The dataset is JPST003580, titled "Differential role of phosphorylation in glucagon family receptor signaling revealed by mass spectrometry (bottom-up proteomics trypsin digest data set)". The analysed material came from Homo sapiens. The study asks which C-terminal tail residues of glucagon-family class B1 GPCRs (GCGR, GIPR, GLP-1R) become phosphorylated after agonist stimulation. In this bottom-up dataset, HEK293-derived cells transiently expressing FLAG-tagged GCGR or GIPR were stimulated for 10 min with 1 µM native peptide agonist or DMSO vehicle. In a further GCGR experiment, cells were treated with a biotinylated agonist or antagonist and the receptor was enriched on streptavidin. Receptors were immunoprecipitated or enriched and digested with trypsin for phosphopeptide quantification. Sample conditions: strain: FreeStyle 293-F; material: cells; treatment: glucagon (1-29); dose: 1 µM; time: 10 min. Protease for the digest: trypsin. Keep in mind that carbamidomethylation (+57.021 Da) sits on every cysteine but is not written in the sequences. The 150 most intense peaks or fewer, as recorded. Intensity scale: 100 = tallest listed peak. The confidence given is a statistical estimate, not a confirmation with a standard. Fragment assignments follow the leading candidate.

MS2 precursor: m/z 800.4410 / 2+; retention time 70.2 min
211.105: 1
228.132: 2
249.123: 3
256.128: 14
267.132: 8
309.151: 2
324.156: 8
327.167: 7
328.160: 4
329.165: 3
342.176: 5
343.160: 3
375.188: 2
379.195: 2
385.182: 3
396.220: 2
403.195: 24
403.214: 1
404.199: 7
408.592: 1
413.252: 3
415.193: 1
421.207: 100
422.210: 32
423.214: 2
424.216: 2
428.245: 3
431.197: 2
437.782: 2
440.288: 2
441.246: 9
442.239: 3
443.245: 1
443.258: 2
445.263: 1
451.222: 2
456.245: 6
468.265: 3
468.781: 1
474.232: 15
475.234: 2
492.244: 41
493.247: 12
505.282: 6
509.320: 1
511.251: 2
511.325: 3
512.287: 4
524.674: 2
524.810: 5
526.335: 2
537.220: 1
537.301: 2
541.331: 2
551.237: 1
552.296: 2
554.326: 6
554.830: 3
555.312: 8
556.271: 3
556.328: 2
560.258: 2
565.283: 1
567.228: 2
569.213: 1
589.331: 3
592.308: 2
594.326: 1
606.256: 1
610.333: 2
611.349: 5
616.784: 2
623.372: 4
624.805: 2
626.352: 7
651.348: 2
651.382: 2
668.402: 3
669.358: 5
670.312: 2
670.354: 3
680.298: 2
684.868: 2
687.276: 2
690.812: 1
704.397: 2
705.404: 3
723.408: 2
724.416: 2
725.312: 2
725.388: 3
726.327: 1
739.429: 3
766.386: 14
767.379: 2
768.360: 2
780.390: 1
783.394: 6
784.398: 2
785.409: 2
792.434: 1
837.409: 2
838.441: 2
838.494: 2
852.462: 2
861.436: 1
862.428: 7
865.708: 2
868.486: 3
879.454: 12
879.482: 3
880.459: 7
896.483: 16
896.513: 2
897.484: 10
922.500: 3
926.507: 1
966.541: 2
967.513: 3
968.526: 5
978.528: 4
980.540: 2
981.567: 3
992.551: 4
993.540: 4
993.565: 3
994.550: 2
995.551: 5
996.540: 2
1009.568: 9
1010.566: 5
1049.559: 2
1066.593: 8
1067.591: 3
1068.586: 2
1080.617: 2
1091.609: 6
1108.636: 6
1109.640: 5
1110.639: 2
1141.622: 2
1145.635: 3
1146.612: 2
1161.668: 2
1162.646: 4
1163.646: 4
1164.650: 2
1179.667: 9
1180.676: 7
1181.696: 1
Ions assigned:
267.132: y(2)+ +TF
324.156: y(3)+ +G
421.207: y(4)+ +P
492.244: y(5)+ +A
704.397: y(7)+ +IV
228.132: b(2)+ +IN
342.176: b(3)+ +N
441.246: b(4)+ +V
554.326: b(5)+ +I
669.358: b(6)+ +D
783.394: b(7)+ +N
896.483: b(8)+ +L
1009.568: b(9)+ +I
1108.636: b(10)+ +V
1179.667: b(11)+ +A
249.123: y(2)-H2O+
403.195: y(4)-H2O+
474.232: y(5)-H2O+
1141.622: y(11)-H2O+
211.105: b(2)-NH3+
537.301: b(5)-NH3+
651.348: b(6)-H2O+
766.386: b(7)-NH3+
879.454: b(8)-NH3+
992.551: b(9)-NH3+
1091.609: b(10)-NH3+
1161.668: b(11)-H2O+
1162.646: b(11)-NH3+
413.252: a(4)+
526.335: a(5)+
868.486: a(8)+
981.567: a(9)+
256.128: internal-PGT
327.167: internal-APGT
328.160: internal-NNV
343.160: internal-IDN
440.288: internal-NLIV
456.245: internal-IDNL
404.199: y(4)-H2O+ iso1
422.210: y(4)+ iso1
423.214: y(4)+ iso2
475.234: y(5)-H2O+ iso1
493.247: y(5)+ iso1
784.398: b(7)+ iso1
880.459: b(8)-NH3+ iso1
897.484: b(8)+ iso1
1010.566: b(9)+ iso1
1109.640: b(10)+ iso1
1110.639: b(10)+ iso2
1163.646: b(11)-NH3+ iso1
1164.650: b(11)-NH3+ iso2
1180.676: b(11)+ iso1
Best match: INNVIDNLIVAPGTF
ID confidence: very strong
Lower-ranked matches: none close
Modifications: none; Elemental formula: C73H118N18O22; Theoretical neutral mass: 1598.8668 Da; Share of listed intensity explained: 66%; Bond coverage: 12 of 14; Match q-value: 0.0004; Source protein: Interleukin enhancer-binding factor 2 (ILF2, Q12905); Residues: 81-95; Taxon: Homo sapiens; Precursor neutral mass: 1598.867 Da; Cleavage: one end was not made by the enzyme; Residues the ladder does not order: I1-N2, T14-F15